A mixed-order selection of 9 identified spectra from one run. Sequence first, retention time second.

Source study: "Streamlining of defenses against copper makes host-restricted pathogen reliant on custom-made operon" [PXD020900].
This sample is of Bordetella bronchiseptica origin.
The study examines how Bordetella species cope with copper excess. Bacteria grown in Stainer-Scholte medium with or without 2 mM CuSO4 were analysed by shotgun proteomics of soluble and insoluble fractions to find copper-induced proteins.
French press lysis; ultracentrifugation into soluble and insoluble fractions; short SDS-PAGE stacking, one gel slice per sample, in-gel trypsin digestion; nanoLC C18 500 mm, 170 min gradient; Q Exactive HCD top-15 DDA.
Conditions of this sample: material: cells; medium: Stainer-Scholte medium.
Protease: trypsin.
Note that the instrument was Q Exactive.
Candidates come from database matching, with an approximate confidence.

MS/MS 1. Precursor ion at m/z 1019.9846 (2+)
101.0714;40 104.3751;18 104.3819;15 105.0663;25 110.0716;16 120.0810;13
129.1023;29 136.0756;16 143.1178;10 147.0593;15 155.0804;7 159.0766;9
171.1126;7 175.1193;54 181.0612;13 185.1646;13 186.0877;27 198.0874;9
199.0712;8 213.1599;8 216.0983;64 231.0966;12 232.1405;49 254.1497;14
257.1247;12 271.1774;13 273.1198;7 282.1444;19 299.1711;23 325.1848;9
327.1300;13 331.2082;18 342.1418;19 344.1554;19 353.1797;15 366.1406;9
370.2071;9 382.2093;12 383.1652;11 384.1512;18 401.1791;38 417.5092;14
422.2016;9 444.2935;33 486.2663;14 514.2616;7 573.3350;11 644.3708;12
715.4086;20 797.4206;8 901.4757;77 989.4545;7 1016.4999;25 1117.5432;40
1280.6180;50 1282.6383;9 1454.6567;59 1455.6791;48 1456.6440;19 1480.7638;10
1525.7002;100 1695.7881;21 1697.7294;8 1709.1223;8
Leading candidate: SQQGIAC(+71.04)YTDGEAAELVGR
Reliability: high
Alternatives: none
Peaks accounted for:
  175.1193 y1
  232.1405 y2
  331.2082 y3
  444.2935 y4
  573.3350 y5
  644.3708 y6
  715.4086 y7
  901.4757 y9
  1016.4999 y10
  1117.5432 y11
  1280.6180 y12
  1454.6567 y13
  1525.7002 y14
  1695.7881 y16
  216.0983 b2
  344.1554 b3
  401.1791 b4
  514.2616 b5
  198.0874 b2-H2O
  199.0712 b2-NH3
  327.1300 b3-NH3
  383.1652 b4-H2O
  384.1512 b4-NH3
  486.2663 a5
  143.1178 int. GI-CO
  171.1126 int. GI
  185.1646 int. LV-CO
  186.0877 int. QG
  213.1599 int. LV
  257.1247 int. QQ
  299.1711 int. QGI
  370.2071 int. QGIA
  101.0714 Q immonium
  136.0756 Y immonium
RT: 163.5 min

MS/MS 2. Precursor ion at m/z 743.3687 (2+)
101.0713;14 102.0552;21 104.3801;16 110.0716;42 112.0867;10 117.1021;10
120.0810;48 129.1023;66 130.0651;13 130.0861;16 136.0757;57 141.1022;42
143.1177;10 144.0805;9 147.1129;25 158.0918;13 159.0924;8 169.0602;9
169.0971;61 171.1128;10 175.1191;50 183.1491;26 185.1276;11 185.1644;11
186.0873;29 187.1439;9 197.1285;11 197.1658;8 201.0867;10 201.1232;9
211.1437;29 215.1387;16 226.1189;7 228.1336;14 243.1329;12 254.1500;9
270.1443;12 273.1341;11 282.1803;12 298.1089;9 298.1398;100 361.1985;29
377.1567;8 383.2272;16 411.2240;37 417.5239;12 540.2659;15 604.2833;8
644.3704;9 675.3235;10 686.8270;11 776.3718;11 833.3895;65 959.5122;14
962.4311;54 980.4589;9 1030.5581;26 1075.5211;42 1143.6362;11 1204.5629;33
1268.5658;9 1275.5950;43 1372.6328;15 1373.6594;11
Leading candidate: IPAELEGTANEWR
Reliability: very high
Alternatives: none
Peaks accounted for:
  175.1191 y1
  361.1985 y2
  604.2833 y4
  675.3235 y5
  776.3718 y6
  833.3895 y7
  962.4311 y8
  1075.5211 y9
  1204.5629 y10
  1275.5950 y11
  686.8270 y12 2+
  211.1437 b2
  282.1803 b3
  411.2240 b4
  158.0918 y1-NH3
  183.1491 a2
  383.2272 a4
  298.1398 int. PAE
  540.2659 int. PAELE
  102.0552 E immonium
  112.0867 R-NH3 immonium
  159.0924 W immonium
RT: 144.1 min

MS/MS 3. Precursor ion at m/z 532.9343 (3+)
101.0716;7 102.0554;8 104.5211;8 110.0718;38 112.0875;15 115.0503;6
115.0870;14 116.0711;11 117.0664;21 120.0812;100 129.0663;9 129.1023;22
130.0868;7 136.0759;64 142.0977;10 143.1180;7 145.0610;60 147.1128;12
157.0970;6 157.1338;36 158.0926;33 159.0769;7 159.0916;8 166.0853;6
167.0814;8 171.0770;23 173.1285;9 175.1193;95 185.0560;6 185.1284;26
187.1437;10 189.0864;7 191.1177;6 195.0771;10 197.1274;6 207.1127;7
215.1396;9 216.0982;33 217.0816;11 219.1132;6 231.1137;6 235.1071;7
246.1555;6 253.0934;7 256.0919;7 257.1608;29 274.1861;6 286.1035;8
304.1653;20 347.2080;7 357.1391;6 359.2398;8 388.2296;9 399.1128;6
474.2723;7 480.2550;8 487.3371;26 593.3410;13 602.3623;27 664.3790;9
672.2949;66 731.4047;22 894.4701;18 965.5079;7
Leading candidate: SGALTDSAYEN(+0.98)AIRK
Reliability: very high
Alternatives: none
Peaks accounted for:
  147.1128 y1
  487.3371 y4
  602.3623 y5
  731.4047 y6
  894.4701 y7
  965.5079 y8
  145.0610 b2
  216.0982 b3
  129.1023 y1-H2O
  130.0868 y1-NH3
  117.0664 a2
  102.0554 E immonium
  112.0875 R-NH3 immonium
  136.0759 Y immonium
RT: 87.2 min

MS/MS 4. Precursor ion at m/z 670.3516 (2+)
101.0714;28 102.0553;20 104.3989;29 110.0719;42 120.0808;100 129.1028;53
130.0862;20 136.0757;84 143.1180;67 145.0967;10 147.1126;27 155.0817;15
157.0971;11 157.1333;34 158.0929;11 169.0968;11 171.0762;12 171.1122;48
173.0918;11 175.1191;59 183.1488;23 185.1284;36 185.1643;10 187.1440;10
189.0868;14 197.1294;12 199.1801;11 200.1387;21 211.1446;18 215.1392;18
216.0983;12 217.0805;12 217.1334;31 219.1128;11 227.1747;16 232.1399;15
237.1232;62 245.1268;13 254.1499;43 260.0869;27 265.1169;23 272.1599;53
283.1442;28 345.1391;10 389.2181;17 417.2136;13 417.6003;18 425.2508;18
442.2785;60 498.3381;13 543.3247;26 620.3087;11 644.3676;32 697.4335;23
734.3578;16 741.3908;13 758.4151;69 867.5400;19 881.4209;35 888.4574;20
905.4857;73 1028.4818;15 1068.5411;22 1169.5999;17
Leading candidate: GLTYFNTTPIGR
Reliability: very high
Alternatives: none
Peaks accounted for:
  175.1191 y1
  232.1399 y2
  442.2785 y4
  543.3247 y5
  644.3676 y6
  758.4151 y7
  905.4857 y8
  1068.5411 y9
  1169.5999 y10
  171.1122 b2
  272.1599 b3
  158.0929 y1-NH3
  425.2508 y4-NH3
  741.3908 y7-NH3
  888.4574 y8-NH3
  254.1499 b3-H2O
  417.2136 b4-H2O
  143.1180 a2
  183.1488 int. PI-CO
  187.1440 int. LT-CO
  197.1294 int. LT-H2O
  211.1446 int. PI
  215.1392 int. LT
  216.0983 int. NT
  237.1232 int. TY-CO
  265.1169 int. TY
  120.0808 F immonium
  136.0757 Y immonium
RT: 156.1 min

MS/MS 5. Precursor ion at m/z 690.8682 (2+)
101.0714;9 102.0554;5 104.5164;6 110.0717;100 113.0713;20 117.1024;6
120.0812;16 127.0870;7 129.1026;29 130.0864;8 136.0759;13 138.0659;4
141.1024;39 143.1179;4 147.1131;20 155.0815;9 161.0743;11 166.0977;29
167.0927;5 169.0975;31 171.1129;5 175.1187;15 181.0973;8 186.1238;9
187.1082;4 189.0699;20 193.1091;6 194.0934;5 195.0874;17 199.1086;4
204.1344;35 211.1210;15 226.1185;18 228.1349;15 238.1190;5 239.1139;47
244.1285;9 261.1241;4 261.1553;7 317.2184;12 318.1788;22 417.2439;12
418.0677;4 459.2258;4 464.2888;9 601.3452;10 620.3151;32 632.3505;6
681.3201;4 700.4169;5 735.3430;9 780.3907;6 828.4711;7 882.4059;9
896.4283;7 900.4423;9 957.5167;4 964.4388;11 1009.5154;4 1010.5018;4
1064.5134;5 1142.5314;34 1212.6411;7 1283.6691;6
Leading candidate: PAGPTEQVHFIGK
Reliability: very high
Alternatives: none
Peaks accounted for:
  147.1131 y1
  204.1344 y2
  317.2184 y3
  464.2888 y4
  601.3452 y5
  700.4169 y6
  828.4711 y7
  957.5167 y8
  1212.6411 y11
  1283.6691 y12
  169.0975 b2
  226.1185 b3
  681.3201 b7
  780.3907 b8
  459.2258 b9 2+
  1064.5134 b10
  129.1026 y1-H2O
  130.0864 y1-NH3
  186.1238 y2-H2O
  187.1082 y2-NH3
  141.1024 a2
  127.0870 int. GP-CO
  143.1179 int. IG-CO
  155.0815 int. GP
  171.1129 int. IG
  181.0973 int. PT-H2O
  199.1086 int. PT
  228.1349 int. QV
  318.1788 int. FIG
  101.0714 Q immonium
  102.0554 E immonium
  110.0717 H immonium
  120.0812 F immonium
RT: 91.8 min

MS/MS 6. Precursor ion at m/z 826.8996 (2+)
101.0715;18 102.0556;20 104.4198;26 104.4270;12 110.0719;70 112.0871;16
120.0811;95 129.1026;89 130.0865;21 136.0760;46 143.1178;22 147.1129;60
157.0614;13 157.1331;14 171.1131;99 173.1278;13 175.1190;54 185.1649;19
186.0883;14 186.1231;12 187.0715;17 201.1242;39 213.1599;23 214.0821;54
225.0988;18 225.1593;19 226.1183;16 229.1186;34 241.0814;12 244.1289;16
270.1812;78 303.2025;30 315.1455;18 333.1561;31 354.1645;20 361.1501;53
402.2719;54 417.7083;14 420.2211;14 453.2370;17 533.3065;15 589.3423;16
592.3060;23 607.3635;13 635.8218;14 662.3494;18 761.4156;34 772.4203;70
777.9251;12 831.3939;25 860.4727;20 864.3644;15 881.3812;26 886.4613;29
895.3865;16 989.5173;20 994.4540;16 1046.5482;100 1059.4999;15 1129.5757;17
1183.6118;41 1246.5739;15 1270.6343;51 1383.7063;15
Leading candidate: (+27.99)-QGFYDKNPGTDVGVK
Reliability: high
Alternatives: none
Peaks accounted for:
  147.1129 y1
  303.2025 y3
  402.2719 y4
  772.4203 y8
  886.4613 y9
  1129.5757 y11
  157.0614 b1
  214.0821 b2
  361.1501 b3
  881.3812 b7
  129.1026 y1-H2O
  130.0865 y1-NH3
  186.0883 a2
  333.1561 a3
  101.0715 Q immonium
  120.0811 F immonium
  136.0760 Y immonium
RT: 122.1 min

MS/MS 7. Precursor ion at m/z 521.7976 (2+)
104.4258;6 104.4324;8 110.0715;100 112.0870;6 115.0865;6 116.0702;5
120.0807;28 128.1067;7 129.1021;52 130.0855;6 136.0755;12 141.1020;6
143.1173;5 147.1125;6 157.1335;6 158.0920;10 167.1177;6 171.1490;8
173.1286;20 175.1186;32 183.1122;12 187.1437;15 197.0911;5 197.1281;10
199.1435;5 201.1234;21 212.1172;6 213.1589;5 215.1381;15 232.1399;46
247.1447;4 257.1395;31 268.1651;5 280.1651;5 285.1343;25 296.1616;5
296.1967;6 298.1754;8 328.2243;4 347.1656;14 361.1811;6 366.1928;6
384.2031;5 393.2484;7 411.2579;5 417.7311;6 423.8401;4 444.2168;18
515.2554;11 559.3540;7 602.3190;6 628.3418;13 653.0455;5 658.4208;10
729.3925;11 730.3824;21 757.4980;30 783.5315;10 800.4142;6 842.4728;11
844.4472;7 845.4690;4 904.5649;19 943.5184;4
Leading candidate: VTLTLAPN(+0.98)GR
Reliability: very high
Alternatives: none
Peaks accounted for:
  175.1186 y1
  232.1399 y2
  347.1656 y3
  444.2168 y4
  515.2554 y5
  628.3418 y6
  729.3925 y7
  842.4728 y8
  943.5184 y9
  201.1234 b2
  158.0920 y1-NH3
  183.1122 b2-H2O
  296.1967 b3-H2O
  173.1286 a2
  328.2243 int. LTL
  112.0870 R-NH3 immonium
RT: 122.7 min

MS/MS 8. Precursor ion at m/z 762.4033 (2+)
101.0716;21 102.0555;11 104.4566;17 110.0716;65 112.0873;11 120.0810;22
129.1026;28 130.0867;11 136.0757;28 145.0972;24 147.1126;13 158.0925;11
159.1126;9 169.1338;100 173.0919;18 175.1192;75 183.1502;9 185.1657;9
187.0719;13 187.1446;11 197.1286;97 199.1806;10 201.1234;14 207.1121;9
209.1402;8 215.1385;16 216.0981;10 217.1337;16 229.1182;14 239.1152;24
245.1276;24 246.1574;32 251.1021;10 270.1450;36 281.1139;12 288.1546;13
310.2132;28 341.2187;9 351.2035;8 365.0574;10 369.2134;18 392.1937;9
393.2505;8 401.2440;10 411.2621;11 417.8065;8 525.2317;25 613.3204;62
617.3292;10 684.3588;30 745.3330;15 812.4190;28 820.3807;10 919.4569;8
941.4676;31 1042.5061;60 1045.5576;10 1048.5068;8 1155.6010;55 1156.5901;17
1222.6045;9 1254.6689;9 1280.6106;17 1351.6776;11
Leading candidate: TAPVLTEQAPGFHR
Reliability: very high
Alternatives: none
Peaks accounted for:
  175.1192 y1
  613.3204 y5
  684.3588 y6
  812.4190 y7
  941.4676 y8
  1042.5061 y9
  1155.6010 y10
  1254.6689 y11
  173.0919 b2
  270.1450 b3
  369.2134 b4
  158.0925 y1-NH3
  351.2035 b4-H2O
  145.0972 a2
  341.2187 a4
  310.2132 int. PVL
  411.2621 int. PVLT
  101.0716 Q immonium
  102.0555 E immonium
  110.0716 H immonium
  112.0873 R-NH3 immonium
  120.0810 F immonium
RT: 106.4 min

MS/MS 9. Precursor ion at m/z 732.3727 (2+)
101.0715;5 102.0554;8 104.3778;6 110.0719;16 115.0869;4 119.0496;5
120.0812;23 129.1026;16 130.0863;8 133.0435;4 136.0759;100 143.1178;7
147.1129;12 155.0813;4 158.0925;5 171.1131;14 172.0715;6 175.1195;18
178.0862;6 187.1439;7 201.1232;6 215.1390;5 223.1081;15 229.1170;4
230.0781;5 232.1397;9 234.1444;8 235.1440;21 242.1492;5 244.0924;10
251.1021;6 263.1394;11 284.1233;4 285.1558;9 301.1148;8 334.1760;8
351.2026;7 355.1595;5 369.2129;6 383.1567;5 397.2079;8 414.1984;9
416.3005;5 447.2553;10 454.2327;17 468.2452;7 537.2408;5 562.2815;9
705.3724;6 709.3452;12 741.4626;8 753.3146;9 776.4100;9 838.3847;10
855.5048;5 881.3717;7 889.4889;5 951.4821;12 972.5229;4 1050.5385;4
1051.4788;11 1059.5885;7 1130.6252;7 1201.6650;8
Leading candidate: LGNEVIEFN(+0.98)NVSK
Reliability: high
Alternatives: none
Peaks accounted for:
  147.1129 y1
  234.1444 y2
  447.2553 y4
  562.2815 y5
  709.3452 y6
  838.3847 y7
  951.4821 y8
  1050.5385 y9
  171.1131 b2
  285.1558 b3
  414.1984 b4
  129.1026 y1-H2O
  130.0863 y1-NH3
  143.1178 a2
  301.1148 int. GNE
  102.0554 E immonium
  120.0812 F immonium
RT: 146.4 min